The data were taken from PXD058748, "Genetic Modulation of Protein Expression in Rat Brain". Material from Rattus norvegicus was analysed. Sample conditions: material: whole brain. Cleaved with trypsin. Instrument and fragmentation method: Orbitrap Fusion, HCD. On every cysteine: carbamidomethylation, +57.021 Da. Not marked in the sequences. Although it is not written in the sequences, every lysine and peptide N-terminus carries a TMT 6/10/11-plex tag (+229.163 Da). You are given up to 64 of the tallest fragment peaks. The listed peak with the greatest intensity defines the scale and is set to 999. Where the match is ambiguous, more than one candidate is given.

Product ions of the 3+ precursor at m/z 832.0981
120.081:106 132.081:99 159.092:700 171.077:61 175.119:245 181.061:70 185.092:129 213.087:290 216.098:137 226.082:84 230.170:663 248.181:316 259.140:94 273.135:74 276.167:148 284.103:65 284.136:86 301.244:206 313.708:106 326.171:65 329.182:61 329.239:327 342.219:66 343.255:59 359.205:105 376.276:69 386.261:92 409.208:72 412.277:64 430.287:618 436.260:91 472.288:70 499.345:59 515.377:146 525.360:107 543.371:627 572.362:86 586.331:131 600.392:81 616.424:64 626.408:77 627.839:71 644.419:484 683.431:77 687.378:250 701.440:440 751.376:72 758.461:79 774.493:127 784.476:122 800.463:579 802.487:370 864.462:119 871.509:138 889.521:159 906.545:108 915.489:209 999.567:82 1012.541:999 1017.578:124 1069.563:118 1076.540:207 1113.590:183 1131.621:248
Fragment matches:
175.119  y(1)
276.167  y(2)
751.376  y(6)
864.462  y(7)
1076.540  y(9)
329.239  b(1)
430.287  b(2)
543.371  b(3)
644.419  b(4)
701.440  b(5)
802.487  b(6)
889.521  b(7)
1017.578  b(8)
1131.621  b(9)
259.140  y(2)-NH3
359.205  y(3)-CH4SO
472.288  y(4)-CH4SO
586.331  y(5)-CH4SO
687.378  y(6)-CH4SO
800.463  y(7)-CH4SO
915.489  y(8)-CH4SO
1012.541  y(9)-CH4SO
1113.590  y(10)-CH4SO
412.277  b(2)-H2O
525.360  b(3)-H2O
626.408  b(4)-H2O
683.431  b(5)-H2O
784.476  b(6)-H2O
871.509  b(7)-H2O
999.567  b(8)-H2O
301.244  a(1)
515.377  a(3)
616.424  a(4)
774.493  a(6)
185.092  int PD-CO
213.087  int PD
216.098  int SQ
326.171  int PDL
329.182  int LTN
159.092  immonium W
230.170  cleaved tag
Best hit: VTITGTSQNWTPDLTNLM[+15.9949]TR (0.99)
PTMs: oxidation on M18 | Formula: C104[13C]4H177N28[15N]O36S | Calculated monoisotopic mass: 2493.2736 Da | Mass error: -0.5 ppm | Share of listed intensity explained: 83% | Bonds covered: 14 of 19 | Protein match: Olfactory marker protein (Omp, P08523) | Residues: 78-97 | Species: Rattus norvegicus | Residues the ladder does not order: W10-T11, P12-D13, T15-M18